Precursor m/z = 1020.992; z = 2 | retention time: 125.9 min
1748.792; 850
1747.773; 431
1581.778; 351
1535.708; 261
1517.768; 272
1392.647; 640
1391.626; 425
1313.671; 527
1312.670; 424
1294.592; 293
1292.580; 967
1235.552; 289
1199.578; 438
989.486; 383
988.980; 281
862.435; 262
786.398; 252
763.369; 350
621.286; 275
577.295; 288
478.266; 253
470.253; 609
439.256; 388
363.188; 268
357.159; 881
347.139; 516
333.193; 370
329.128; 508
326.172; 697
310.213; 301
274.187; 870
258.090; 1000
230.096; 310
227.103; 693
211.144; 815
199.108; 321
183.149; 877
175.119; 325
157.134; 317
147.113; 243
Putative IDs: {"KYDVDTLDM[+15.9949]VFLDHWK": "90%"}
Molecular formula: C94H137N21O28S; Theoretical neutral mass: 2039.9663 Da; Explained intensity: 9%; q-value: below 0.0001
Assignments:
mz,ion
470.253,y3
333.193,y2
621.286,b5
1535.708,y12
147.113,y1
Probable co-eluting peptide: ALNDLKDQTEAIPC[+57.0215]VVGDEEVWTSDVR, 3+, precursor 1020.50. Ions: y1 175.119, y2 274.187, y5 577.295, y6 763.369, y7 862.435, y10 1235.552, y11 1292.580, b12 1312.670

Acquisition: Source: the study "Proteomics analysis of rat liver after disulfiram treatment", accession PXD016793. The biological material was derived from Rattus norvegicus. Experimental condition: strain: Sprague-Dawley; material: liver; treatment: none (standard diet alone); dose: 0 mg/kg body weight; medium: standard diet; time: 12 weeks. Digestion enzyme: trypsin. Peptides were fragmented with HCD and the spectra were recorded on Q Exactive.